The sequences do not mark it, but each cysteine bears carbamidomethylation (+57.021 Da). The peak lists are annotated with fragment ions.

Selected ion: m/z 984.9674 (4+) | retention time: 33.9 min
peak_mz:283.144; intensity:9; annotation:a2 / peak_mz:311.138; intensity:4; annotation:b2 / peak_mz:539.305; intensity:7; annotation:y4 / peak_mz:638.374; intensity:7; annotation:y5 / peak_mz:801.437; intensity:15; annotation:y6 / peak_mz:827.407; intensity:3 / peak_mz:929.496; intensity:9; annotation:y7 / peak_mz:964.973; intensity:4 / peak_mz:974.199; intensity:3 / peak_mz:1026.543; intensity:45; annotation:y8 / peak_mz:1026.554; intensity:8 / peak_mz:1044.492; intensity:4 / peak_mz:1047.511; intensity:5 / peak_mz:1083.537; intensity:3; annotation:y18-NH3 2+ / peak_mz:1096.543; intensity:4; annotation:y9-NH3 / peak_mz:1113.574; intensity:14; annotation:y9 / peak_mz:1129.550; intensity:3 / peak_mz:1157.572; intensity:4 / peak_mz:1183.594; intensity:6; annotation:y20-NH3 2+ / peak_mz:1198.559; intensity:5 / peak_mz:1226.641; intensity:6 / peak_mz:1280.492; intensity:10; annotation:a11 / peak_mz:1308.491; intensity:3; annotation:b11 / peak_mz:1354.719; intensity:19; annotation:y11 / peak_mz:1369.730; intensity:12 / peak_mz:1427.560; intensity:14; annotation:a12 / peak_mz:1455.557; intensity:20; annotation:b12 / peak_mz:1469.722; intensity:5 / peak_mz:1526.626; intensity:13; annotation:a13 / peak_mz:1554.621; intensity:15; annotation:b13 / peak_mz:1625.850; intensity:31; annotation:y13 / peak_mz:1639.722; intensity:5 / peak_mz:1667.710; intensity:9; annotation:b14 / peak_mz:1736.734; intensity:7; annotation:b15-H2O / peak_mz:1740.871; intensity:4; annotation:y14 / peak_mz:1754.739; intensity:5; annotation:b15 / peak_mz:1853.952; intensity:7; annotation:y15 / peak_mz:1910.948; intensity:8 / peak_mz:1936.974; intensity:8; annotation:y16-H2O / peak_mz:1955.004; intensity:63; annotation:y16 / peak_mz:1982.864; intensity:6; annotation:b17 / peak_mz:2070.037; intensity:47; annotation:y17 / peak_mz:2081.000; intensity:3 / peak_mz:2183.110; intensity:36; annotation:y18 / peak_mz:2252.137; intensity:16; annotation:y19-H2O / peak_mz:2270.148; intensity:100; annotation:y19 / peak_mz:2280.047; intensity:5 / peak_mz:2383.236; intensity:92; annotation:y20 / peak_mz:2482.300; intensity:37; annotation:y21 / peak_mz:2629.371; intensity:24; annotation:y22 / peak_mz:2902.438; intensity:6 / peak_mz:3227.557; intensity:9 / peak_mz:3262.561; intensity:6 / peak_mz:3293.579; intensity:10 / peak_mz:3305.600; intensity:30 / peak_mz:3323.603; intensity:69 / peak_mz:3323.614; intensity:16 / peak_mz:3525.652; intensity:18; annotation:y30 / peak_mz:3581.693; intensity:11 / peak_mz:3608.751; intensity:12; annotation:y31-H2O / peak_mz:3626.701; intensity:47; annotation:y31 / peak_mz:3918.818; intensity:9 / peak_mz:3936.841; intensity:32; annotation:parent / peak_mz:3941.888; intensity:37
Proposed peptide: FYTSDPSQACLFVLSLDTLDRDQLSPQYVHNLR + a calcium ion in place of two protons (+37.947 Da) (site open)
Match confidence: 90%
Source protein: Exostosin-1 (EXT1, Q16394)
Organism: Homo sapiens

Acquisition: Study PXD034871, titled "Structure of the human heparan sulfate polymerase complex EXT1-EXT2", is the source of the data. Organism(s): Homo sapiens. Conditions of this sample: strain: FreeStyle 293-F; material: purified recombinant protein complex (EXT1-EXT2); genotype: co-expression of N-terminally truncated EXT1 and EXT2 (His-tagged, secreted); extract: in-gel trypsin digest. The peptides result from digestion with trypsin. MS instrument: Q Exactive.